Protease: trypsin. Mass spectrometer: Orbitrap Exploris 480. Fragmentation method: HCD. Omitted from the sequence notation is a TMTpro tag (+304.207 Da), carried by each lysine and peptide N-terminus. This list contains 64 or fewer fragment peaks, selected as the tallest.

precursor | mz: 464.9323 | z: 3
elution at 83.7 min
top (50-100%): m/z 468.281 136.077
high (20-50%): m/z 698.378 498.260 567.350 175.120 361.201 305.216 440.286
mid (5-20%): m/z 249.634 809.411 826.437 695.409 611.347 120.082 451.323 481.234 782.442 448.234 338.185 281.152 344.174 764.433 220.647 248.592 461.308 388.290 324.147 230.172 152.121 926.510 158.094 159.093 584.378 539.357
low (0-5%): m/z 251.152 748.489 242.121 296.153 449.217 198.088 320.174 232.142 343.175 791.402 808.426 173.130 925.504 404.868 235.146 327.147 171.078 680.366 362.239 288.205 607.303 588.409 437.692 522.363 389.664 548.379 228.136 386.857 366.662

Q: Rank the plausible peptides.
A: YVQSIHWR
Reliability: firm, 99%

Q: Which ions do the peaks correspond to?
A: 468.281 [b1] | 136.077 [imm. Y] | 698.378 [y5] | 498.260 [y3] | 567.350 [b2] | 175.120 [y1] | 361.201 [y2] | 305.216 [cleaved tag] | 440.286 [a1] | 249.634 [y3²⁺] | 809.411 [y6-NH3] | 826.437 [y6] | 695.409 [b3] | 611.347 [y4] | 481.234 [y3-NH3] | 782.442 [b4] | 338.185 [SIH internal] | 344.174 [y2-NH3] | 764.433 [b4-H2O] | 324.147 [HW internal] | 158.094 [y1-NH3] | 159.093 [imm. W] | 539.357 [a2] | 251.152 [IH internal] | 296.153 [HW-CO internal] | 320.174 [SIH-H2O internal] | 808.426 [y6-H2O] | 925.504 [y7] | 680.366 [y5-H2O] | 228.136 [VQ internal]

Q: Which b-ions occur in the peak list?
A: b1, b2, b3 and b4.